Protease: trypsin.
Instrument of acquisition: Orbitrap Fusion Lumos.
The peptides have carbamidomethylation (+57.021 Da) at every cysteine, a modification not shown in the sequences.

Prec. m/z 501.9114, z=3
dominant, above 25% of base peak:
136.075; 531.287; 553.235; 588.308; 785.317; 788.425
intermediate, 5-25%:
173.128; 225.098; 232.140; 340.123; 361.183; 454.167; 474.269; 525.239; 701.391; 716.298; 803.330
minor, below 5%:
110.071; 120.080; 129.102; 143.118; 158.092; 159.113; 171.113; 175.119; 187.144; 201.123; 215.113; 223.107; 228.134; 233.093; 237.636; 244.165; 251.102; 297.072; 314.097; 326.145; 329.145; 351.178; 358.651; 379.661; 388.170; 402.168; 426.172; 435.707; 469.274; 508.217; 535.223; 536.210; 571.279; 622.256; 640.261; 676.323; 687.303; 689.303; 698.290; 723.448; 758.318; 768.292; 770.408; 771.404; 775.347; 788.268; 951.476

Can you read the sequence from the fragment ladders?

The uncharged mass of the precursor at m/z 501.9114 (3+) is 1502.712 Da.

y ladder from the C-terminus, baseline water + proton = 19.018:
y1 175.119: +156.101 = R
y2 232.140: +57.021 = G
y3 361.183: +129.043 = E
y4 474.269: +113.086 = L/I
y5 531.287: +57.018 = G
y6 588.308: +57.021 = G
y7 701.391: +113.083 = L/I
y8 788.425: +87.034 = S
MH+ - last y ion: 715.29 = an open gap

Take a proton (1.007) as the start and read the b series from the N-terminus:
b2 225.098: +224.091 = tentatively H + S, order unknown
b3 340.123: +115.025 = D
b4 454.167: +114.044 = N
b5 553.235: +99.068 = V
b6 716.298: +163.063 = Y
b7 803.330: +87.032 = S

What the steps support is (224.091 Da)DNVYSLGGLEGR; they leave the rest open. Each L may be isoleucine.

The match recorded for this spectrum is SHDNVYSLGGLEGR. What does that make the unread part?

224.091 Da is SH, whose residues add up to 224.091.
Calculated mass 1502.711 Da; observed 1502.712 Da.

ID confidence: firm
Assigned peaks:
110.071  imm H
136.075  imm Y
143.118  int LG-28
158.092  y1-17
171.113  int LG
173.128  int SL-28
175.119  y1
201.123  int SL
215.113  y2-17
223.107  int YS-28
225.098  b2
228.134  int LGG
232.140  y2
233.093  int YS-18
237.636  y4^2
251.102  int YS
329.145  int DNV
340.123  b3
358.651  b6^2
361.183  y3
402.168  b7^2
426.172  a4
454.167  b4
474.269  y4
525.239  a5
531.287  y5
535.223  b5-18
536.210  b5-17
553.235  b5
571.279  y6-17
588.308  y6
698.290  b6-18
701.391  y7
716.298  b6
770.408  y8-18
771.404  y8-17
785.317  b7-18
788.425  y8
803.330  b7